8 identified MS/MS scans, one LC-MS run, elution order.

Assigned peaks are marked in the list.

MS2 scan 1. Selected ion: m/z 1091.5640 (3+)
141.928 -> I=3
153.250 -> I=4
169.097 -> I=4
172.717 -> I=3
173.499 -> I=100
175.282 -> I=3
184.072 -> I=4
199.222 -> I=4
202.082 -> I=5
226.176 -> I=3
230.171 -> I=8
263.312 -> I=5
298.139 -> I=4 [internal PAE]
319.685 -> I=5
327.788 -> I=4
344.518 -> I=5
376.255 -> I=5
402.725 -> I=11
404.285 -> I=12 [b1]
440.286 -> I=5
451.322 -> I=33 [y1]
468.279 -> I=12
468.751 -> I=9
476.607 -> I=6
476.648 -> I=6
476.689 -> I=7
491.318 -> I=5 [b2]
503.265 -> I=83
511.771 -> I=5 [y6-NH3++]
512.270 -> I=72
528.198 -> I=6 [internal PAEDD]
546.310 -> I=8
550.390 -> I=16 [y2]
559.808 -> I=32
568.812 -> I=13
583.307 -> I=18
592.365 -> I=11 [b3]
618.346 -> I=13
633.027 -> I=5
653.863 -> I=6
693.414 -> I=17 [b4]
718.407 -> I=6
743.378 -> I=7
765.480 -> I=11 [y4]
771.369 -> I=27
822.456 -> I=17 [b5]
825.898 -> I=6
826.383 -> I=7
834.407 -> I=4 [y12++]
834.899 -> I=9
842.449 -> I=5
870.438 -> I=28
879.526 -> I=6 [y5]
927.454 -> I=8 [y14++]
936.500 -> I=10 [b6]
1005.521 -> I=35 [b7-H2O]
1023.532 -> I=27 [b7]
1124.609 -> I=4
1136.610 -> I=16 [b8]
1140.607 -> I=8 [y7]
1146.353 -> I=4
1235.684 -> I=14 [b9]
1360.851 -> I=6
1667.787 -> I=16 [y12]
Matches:
#1 (tmtpro)-VSTTENSLVALSVPAEDDTC(cam)NSQVK(tmtpro)	99%
Mods: a TMTpro tag on the N-terminus, carbamidomethylation on C20 and a TMTpro tag on K25 | Explained intensity: 33% | Bond coverage: 16 of 24 | Protein match: LIM domain and actin-binding protein 1 (Lima1, Q9ERG0) | Organism: Mus musculus | Observed mass: 3271.670 Da

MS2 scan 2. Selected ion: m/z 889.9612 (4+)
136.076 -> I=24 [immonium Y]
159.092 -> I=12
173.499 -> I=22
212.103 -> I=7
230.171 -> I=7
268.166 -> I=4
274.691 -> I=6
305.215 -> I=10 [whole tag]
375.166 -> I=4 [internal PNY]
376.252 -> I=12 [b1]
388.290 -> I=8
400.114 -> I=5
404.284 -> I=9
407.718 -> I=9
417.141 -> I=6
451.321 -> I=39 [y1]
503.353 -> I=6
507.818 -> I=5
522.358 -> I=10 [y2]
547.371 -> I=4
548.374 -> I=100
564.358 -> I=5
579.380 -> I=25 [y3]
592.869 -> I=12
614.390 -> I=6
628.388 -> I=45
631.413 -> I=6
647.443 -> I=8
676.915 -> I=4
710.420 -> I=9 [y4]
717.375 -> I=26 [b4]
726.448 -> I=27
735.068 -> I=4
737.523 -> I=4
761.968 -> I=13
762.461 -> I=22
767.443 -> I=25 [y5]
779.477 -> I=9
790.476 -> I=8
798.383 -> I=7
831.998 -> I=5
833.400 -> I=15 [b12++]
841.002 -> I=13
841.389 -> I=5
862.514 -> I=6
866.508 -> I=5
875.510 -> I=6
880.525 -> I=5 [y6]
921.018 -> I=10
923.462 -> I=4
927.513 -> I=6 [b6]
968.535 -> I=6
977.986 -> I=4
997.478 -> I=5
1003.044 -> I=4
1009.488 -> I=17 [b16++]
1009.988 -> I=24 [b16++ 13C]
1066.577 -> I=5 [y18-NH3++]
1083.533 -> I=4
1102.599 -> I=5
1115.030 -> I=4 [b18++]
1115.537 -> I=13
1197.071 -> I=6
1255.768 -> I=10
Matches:
#1 (tmtpro)-APEDPLSM(ox)SC(cam)TRPPSAPNYLTAIGMGAK(tmtpro)	90%
Mods: a TMTpro tag on the N-terminus, oxidation on M8, carbamidomethylation on C10 and a TMTpro tag on K28 | Explained intensity: 34% | Bond coverage: 12 of 27 | Protein match: Ephrin type-A receptor 2 (Epha2, Q03145) | Organism: Mus musculus | Observed mass: 3555.816 Da

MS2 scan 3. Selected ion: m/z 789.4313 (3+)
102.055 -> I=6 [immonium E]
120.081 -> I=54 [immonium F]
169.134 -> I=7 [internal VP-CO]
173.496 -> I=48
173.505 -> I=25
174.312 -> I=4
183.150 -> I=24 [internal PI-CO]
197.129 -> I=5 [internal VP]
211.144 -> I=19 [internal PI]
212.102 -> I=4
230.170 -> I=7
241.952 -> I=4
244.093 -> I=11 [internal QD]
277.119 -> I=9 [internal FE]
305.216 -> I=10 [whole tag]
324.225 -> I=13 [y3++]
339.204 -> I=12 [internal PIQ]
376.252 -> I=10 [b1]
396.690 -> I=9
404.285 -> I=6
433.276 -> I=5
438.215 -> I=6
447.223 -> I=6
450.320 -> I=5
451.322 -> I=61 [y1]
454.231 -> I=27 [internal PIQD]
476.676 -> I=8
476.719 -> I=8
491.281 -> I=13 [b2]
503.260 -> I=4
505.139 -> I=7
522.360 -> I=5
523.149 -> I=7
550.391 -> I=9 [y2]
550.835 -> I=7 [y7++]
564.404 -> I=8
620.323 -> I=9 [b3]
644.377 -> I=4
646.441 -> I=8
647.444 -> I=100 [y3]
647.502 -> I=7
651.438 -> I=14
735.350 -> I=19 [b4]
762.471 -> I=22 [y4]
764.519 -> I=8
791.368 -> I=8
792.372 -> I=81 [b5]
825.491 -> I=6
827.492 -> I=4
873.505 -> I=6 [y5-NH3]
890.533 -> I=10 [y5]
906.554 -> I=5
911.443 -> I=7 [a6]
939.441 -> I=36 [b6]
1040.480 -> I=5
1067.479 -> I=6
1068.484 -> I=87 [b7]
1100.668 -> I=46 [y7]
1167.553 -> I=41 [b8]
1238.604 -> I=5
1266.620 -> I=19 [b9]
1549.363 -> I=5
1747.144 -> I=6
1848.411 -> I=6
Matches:
#1 (tmtpro)-ADEDGFEVVPIQDPVK(tmtpro)	99%
Mods: a TMTpro tag on the N-terminus and a TMTpro tag on K16 | Explained intensity: 74% | Bond coverage: 14 of 15 | Protein match: pre-rRNA 2'-O-ribose RNA methyltransferase FTSJ3 (Ftsj3, Q9DBE9) | Organism: Mus musculus | Observed mass: 2365.272 Da

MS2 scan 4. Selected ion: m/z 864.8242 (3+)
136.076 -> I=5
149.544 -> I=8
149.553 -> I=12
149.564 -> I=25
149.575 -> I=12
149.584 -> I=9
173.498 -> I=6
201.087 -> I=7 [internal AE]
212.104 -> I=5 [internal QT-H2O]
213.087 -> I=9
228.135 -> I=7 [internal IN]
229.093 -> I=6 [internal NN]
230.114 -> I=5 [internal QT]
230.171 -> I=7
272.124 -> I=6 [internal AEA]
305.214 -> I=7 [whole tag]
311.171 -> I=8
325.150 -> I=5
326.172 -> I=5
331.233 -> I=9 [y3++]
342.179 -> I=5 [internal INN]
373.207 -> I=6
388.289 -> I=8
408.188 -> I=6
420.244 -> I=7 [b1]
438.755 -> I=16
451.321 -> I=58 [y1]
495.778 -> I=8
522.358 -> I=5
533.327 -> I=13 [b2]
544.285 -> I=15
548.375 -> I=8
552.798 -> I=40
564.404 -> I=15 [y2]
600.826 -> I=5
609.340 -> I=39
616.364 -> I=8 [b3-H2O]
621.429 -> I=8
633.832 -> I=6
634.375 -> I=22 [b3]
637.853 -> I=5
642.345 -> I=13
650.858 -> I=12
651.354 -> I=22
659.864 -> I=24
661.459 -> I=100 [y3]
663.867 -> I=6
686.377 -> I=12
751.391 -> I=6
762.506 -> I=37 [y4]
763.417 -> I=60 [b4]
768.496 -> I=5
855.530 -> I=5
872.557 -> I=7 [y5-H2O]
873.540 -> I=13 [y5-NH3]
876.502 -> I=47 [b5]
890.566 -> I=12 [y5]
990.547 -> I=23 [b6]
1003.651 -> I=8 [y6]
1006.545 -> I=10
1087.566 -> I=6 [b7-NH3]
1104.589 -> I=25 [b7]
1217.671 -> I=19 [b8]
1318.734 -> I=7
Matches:
#1 (tmtpro)-DITEINNLTAEAIQTPLK(tmtpro)	90%
Mods: a TMTpro tag on the N-terminus and a TMTpro tag on K18 | Explained intensity: 57% | Bond coverage: 14 of 17 | Protein match: Borealin (Cdca8, Q8BHX3) | Organism: Mus musculus | Observed mass: 2591.451 Da

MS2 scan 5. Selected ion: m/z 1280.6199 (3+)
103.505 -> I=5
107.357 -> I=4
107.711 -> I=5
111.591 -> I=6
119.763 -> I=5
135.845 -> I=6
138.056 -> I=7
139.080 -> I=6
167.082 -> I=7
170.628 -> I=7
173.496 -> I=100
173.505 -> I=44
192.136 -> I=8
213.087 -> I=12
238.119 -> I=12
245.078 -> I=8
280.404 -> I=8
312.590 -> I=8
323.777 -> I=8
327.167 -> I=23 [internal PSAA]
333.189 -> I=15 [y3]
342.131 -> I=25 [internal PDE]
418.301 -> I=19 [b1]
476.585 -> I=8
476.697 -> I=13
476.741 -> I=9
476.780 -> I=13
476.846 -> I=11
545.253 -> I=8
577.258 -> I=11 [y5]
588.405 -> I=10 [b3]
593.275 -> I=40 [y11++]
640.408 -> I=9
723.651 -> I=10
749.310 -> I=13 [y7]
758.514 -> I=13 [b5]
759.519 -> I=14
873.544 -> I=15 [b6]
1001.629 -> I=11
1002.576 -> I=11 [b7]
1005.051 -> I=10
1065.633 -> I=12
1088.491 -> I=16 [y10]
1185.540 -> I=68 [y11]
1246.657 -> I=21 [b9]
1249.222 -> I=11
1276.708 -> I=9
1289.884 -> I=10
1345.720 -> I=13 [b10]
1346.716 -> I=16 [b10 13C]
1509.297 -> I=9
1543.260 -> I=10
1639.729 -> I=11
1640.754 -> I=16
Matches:
#1 (tmtpro)-LGLGIDEDEVTAEEPSAAVPDEIPPLEGDEDASR	90%
Mods: a TMTpro tag on the N-terminus | Explained intensity: 41% | Bond coverage: 12 of 33 | Protein match: Heat shock protein HSP 90-beta (Hsp90ab1, P11499) | Organism: Mus musculus | Observed mass: 3838.838 Da

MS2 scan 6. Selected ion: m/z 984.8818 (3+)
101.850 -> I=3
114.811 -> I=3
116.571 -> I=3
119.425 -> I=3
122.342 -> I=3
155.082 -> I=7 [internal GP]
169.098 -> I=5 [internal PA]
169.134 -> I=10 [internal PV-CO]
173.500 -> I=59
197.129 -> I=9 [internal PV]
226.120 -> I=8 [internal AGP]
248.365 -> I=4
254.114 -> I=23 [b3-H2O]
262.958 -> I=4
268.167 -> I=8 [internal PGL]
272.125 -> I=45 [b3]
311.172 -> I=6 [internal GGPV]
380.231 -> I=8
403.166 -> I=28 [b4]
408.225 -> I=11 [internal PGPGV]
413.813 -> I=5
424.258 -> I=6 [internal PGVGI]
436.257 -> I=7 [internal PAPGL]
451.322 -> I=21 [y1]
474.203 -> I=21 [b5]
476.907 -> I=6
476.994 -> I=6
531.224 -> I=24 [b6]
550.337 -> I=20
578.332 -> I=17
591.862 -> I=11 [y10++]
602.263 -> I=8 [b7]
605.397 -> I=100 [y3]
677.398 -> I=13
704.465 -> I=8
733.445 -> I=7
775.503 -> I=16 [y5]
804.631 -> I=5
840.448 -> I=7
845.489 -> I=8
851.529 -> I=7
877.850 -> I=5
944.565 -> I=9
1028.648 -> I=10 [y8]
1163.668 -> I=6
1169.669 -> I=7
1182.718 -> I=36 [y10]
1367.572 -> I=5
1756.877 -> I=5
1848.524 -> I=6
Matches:
#1 (ac)-ASAMAGAGPAPGLPVAGGPVVPGPGVGIPGK(tmtpro)	90%
Mods: acetylation on the N-terminus and a TMTpro tag on K31 | Explained intensity: 64% | Bond coverage: 10 of 30 | Protein match: RNA-binding protein 42 (Rbm42, Q91V81) | Organism: Mus musculus | Observed mass: 2951.624 Da

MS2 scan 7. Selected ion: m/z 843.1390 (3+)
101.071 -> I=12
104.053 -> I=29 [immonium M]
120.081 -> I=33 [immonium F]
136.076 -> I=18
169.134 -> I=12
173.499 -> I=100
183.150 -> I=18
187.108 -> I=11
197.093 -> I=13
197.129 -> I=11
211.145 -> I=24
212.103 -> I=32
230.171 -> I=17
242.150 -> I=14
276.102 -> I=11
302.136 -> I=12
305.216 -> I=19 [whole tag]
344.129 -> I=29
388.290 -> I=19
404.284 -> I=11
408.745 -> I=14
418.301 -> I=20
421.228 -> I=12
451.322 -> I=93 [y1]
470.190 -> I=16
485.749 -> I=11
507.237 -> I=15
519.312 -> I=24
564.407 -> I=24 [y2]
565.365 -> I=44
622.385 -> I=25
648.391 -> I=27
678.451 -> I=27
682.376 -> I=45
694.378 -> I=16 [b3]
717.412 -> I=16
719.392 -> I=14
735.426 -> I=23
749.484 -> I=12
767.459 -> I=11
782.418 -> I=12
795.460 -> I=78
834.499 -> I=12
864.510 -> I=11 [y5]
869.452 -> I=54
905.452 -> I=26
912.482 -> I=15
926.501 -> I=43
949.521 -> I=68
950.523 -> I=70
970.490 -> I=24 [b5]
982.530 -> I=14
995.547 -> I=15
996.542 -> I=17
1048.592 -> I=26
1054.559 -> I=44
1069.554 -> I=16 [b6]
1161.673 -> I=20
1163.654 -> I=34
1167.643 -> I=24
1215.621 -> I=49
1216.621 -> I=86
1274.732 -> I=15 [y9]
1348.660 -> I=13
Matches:
#1 (tmtpro)-EM(ox)IFEVLAPLAENDAIK(tmtpro)	90%
Mods: a TMTpro tag on the N-terminus, oxidation on M2 and a TMTpro tag on K17 | Explained intensity: 16% | Bond coverage: 7 of 16 | Observed mass: 2526.395 Da
Further peaks fit a co-eluting peptide: (tmtpro)-VDYIMQLPVPMDAALNK(tmtpro)/3 at m/z 842.81, with 519.312 b2, 565.365 y2, 678.451 y3, 682.376 b3, 749.484 y4, 795.460 b4, 926.501 b5, 1054.559 b6, 1167.643 b7

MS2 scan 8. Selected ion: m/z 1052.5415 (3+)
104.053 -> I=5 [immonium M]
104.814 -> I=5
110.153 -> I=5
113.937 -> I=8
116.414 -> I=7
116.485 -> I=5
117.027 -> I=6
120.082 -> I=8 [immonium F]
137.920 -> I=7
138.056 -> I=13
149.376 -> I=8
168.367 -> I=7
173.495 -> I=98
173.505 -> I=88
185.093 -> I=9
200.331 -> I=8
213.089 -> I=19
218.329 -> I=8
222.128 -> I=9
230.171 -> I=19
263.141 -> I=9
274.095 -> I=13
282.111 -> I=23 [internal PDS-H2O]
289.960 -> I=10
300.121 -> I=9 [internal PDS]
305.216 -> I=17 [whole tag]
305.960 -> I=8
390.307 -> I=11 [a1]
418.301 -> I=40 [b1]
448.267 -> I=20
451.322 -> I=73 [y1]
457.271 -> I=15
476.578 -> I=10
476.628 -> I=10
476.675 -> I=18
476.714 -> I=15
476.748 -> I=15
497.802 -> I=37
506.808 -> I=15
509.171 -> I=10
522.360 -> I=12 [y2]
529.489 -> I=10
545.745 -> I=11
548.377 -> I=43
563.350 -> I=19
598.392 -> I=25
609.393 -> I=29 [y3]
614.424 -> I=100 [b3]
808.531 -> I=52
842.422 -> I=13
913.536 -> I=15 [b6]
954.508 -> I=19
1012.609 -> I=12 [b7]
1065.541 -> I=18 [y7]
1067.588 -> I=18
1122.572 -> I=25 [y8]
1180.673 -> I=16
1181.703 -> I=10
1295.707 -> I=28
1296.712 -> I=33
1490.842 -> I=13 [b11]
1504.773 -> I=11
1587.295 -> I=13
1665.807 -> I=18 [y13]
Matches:
#1 (tmtpro)-LPVPDSVLSMFPSTEEGPEDDSAK(tmtpro)	90%
Mods: a TMTpro tag on the N-terminus and a TMTpro tag on K24 | Explained intensity: 33% | Bond coverage: 10 of 23 | Protein match: U6 snRNA phosphodiesterase 1 (Usb1, Q91W78) | Organism: Mus musculus | Observed mass: 3154.603 Da
Further peaks fit a co-eluting peptide: (tmtpro)-TFC(cam)QLILDPIFK(tmtpro)/2 at m/z 1052.11, with 598.392 y2, 808.531 y4, 954.508 b5, 1180.673 b7, 1295.707 b8

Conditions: The sample is from Mus musculus. The study tests whether the microbial metabolite imidazole propionate (ImP) drives atherosclerosis through the imidazoline-1 receptor in myeloid cells. Mouse bone marrow-derived macrophages and embryonic fibroblasts were treated in vitro with or without ImP (10 µM), with or without the receptor antagonist AGN192403, for 3 h, then analysed by proteomics and phosphoproteomics. Proteins were digested with trypsin. Precursors were fragmented using HCD; instrument: Orbitrap Fusion.